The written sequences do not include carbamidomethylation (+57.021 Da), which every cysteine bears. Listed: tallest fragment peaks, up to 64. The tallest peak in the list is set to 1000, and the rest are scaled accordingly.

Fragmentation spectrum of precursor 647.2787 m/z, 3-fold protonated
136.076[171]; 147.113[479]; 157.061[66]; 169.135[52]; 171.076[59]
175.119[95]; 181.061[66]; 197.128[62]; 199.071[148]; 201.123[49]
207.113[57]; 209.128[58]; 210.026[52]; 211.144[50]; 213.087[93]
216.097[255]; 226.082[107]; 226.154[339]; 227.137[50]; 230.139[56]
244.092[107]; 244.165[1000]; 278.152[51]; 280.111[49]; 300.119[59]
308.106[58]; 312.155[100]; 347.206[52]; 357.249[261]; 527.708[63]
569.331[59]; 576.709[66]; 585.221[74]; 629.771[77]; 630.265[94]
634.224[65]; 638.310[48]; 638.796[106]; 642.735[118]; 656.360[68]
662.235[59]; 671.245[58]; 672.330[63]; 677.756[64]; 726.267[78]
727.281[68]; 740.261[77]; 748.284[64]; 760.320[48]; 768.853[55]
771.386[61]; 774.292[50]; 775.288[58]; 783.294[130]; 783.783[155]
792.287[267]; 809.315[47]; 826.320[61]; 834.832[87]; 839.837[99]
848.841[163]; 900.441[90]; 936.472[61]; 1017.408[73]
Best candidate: NECFLSHKDDSPDLPK with a calcium ion in place of two protons (+37.947 Da) (unlocalised)
How sure: probable
Annotation: 244.165 [y2], 147.113 [y1], 226.154 [y2-H2O], 792.287 [b13++], 357.249 [y3], 216.097 [a2], 783.783 [b13-NH3++], 642.735 [b10++], 226.082 [b2-H2O], 244.092 [b2], 630.265 [y11-NH3++], 213.087 [PD internal], 726.267 [b12-NH3++], 629.771 [y11-H2O++], 585.221 [b9++], 656.360 [y6], 576.709 [b9-NH3++], 634.224 [b10-NH3++], 771.386 [y7], 569.331 [y5], 300.119 [DSP internal], 308.106 [CF internal], 768.853 [y13++], 211.144 [LP internal], 227.137 [y2-NH3], 201.123 [LS internal], 280.111 [CF-CO internal]

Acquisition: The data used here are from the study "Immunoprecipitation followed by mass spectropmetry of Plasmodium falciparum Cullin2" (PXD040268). The sample was prepared from Plasmodium falciparum 3D7. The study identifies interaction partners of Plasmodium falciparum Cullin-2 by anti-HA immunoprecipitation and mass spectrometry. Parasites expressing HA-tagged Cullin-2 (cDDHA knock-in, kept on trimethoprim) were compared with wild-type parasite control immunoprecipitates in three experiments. Recorded for this sample: material: asexual blood-stage parasites (saponin-isolated); genotype: PfCullin-2-cDDHA knock-in (HA-tagged); treatment: bait PfCullin-2-HA; extract: anti-HA immunoprecipitate. Proteolysis: trypsin. The instrument was Q Exactive HF, and the fragmentation method was HCD.